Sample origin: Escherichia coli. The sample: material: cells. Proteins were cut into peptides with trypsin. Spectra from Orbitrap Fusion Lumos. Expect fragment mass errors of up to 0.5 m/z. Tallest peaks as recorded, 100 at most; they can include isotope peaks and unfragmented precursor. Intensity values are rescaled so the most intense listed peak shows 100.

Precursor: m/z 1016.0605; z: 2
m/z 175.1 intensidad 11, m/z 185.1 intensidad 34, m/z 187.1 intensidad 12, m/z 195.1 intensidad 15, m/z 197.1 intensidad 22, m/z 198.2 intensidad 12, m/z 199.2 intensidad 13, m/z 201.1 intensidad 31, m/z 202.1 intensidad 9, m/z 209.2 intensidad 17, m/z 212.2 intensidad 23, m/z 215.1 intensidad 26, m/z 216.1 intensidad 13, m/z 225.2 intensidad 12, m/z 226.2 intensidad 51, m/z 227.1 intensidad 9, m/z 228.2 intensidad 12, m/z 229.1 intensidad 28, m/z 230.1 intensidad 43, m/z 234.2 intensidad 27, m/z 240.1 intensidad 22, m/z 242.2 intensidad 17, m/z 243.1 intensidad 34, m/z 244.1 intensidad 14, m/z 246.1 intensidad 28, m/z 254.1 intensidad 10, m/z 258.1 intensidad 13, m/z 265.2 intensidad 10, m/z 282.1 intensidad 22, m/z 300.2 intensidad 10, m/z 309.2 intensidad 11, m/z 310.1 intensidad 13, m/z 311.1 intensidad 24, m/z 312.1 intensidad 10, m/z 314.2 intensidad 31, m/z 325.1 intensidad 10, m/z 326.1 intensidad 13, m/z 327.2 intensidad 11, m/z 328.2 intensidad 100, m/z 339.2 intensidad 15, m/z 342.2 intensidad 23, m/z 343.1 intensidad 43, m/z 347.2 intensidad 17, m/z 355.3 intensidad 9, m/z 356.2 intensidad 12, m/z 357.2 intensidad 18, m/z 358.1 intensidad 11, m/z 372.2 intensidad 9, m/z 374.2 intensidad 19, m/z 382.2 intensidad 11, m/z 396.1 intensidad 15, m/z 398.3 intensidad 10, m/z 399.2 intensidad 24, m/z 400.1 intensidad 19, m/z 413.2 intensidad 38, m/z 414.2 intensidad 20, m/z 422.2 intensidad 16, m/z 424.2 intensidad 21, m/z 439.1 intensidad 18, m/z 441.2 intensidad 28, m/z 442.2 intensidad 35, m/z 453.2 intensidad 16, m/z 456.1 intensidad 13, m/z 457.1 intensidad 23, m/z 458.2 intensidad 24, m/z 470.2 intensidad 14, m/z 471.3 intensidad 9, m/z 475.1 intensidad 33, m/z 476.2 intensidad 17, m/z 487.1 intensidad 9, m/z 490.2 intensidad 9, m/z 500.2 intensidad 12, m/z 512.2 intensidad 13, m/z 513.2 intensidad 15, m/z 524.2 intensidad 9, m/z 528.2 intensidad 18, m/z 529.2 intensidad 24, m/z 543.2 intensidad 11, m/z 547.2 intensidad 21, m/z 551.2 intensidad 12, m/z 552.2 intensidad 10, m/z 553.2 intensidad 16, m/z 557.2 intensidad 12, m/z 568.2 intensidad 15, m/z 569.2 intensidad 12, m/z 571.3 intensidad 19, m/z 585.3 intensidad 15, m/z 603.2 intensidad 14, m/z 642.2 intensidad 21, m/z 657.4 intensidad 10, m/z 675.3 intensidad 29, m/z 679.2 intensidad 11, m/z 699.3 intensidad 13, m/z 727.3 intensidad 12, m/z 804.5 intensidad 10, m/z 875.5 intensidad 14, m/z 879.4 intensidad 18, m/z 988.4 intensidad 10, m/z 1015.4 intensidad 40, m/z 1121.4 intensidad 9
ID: MNKTQLIDVIAEKAELSK (confidence 99%)
Formula: C88H155N23O29S; Calculated monoisotopic mass: 2030.1082 Da; Error: -0.9 ppm; Matched intensity: 20%; Source protein: DNA-binding protein HU-alpha (hupA, P0ACF2); Residues: 1-18; Species: Escherichia coli; Precursor neutral mass: 2030.106 Da; Order not fixed by the main ion series: M1-N2, L6-V9, A14-E15, S17-K18
Fragment matches:
| m/z | ion |
|---|---|
| 234.2 | y2 |
| 347.2 | y3 |
| 547.2 | y5 |
| 675.3 | y6 |
| 804.5 | y7 |
| 875.5 | y8 |
| 988.4 | y9 |
| 246.1 | b2 |
| 374.2 | b3 |
| 475.1 | b4 |
| 603.2 | b5 |
| 228.2 | b2-H2O |
| 229.1 | b2-NH3 |
| 356.2 | b3-H2O |
| 357.2 | b3-NH3 |
| 457.1 | b4-H2O |
| 585.3 | b5-H2O |
| 699.3 | b6-NH3 |
| 458.2 | b4-NH3 or y4-H2O |